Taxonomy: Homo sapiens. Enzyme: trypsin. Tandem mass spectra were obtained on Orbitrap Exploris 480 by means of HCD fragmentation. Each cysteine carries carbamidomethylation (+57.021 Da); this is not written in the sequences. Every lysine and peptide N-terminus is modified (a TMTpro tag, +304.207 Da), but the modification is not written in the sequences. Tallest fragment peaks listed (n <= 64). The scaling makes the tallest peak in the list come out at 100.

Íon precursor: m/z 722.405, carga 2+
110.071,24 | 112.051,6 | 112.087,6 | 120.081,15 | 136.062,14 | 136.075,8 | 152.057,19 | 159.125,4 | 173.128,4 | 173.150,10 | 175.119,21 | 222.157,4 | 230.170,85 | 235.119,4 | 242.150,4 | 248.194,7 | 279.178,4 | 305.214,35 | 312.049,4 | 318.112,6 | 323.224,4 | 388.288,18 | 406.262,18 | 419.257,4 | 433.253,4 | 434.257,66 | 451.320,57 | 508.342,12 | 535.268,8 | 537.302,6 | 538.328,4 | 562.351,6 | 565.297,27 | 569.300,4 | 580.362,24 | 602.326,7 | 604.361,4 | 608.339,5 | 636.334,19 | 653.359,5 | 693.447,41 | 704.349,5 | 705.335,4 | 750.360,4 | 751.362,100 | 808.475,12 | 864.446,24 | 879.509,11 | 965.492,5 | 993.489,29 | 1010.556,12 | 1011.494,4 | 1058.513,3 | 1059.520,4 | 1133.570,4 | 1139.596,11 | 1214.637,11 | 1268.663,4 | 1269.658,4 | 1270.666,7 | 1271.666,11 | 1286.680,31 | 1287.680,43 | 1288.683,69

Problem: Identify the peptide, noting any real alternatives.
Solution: EMADLEK
Estimated confidence: 99%

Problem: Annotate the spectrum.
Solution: 451.320 (y1); 580.362 (y2); 693.447 (y3); 808.475 (y4); 879.509 (y5); 1010.556 (y6); 434.257 (b1); 565.297 (b2); 636.334 (b3); 751.362 (b4); 864.446 (b5); 993.489 (b6); 562.351 (y2-H2O); 406.262 (a1); 537.302 (a2); 608.339 (a3); 965.492 (a6); 318.112 (int(MAD)); 305.214 (intact tag)

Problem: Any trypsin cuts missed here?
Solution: Missed sites: 0.

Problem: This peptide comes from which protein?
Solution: COMM domain-containing protein 5 (COMMD5, Q9GZQ3), residues 210 to 216.